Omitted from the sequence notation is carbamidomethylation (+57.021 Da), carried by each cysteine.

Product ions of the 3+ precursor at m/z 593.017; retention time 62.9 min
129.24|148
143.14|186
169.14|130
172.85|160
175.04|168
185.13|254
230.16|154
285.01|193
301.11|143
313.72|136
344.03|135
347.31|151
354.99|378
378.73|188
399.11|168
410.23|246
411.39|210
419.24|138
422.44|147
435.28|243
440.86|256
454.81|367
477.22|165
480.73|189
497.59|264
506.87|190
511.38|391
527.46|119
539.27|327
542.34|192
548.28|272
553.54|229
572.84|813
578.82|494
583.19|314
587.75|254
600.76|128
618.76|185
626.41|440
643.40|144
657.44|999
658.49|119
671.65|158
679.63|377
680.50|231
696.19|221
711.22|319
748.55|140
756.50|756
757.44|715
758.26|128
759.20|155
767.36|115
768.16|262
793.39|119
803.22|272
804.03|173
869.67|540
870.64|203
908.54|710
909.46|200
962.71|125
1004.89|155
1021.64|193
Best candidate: no reliable match

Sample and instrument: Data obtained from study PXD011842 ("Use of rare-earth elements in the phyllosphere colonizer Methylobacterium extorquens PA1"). The sample analysed here came from Methylorubrum extorquens PA1. Recorded for this sample: strain: PA1; material: bacterial cells. The proteins had been digested by trypsin. Instrument: Orbitrap Fusion (fragmentation by HCD). Expect fragment mass errors of up to 0.5 m/z.